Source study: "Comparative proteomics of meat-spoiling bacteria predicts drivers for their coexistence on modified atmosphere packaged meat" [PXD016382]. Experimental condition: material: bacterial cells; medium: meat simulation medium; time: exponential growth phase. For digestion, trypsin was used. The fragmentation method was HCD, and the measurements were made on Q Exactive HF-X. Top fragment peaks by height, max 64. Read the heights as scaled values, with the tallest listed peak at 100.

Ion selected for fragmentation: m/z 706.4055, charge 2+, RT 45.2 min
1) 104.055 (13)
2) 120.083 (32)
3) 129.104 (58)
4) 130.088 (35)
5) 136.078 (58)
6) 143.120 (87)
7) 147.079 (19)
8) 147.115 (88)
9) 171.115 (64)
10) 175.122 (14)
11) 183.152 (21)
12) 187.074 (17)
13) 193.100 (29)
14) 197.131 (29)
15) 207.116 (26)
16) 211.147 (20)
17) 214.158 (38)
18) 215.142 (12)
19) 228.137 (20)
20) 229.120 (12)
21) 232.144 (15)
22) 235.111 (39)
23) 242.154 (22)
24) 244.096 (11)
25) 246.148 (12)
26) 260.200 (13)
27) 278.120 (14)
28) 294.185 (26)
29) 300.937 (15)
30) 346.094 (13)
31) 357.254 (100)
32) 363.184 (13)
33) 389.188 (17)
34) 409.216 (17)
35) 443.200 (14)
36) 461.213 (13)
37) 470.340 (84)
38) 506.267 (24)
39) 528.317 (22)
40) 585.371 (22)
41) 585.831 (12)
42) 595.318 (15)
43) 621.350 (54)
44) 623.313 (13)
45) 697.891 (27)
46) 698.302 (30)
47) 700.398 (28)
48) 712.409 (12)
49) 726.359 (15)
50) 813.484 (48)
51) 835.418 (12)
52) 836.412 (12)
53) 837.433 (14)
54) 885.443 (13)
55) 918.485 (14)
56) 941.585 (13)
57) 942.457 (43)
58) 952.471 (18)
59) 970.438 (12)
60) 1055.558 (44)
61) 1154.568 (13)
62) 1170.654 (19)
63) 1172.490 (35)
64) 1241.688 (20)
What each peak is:
147.115 → y(1)+
260.200 → y(2)+
357.254 → y(3)+
470.340 → y(4)+
585.371 → y(5)+
700.398 → y(6)+
813.484 → y(7)+
941.585 → y(8)+
528.317 → y(9)++
1170.654 → y(10)+
585.831 → y(10)++
1241.688 → y(11)+
621.350 → y(11)++
171.115 → b(2)+
242.154 → b(3)+
712.409 → b(7)+
1055.558 → b(10)+
129.104 → y(1)-H2O+
130.088 → y(1)-NH3+
143.120 → a(2)+
214.158 → a(3)+
697.891 → precursor-NH3++
183.152 → LP-CO internal
187.074 → AD internal
211.147 → LP internal
229.120 → ID internal
Sequence: GIADNKIDDLPIK (firm, 99%)
Monoisotopic mass: 1410.7718 Da; Share of listed intensity explained: 56%; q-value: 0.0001; Organism: Leuconostoc gasicomitatum; Precursor neutral mass: 1410.796 Da
Apparently also in the isolation window: EETTDTLM(+15.99)IMGR/2 at m/z 706.83, with y(1)+ 175.122, y(2)+ 232.144, y(3)+ 363.184, y(5)+ 623.313, y(8)+ 952.471, y(10)+ 1154.568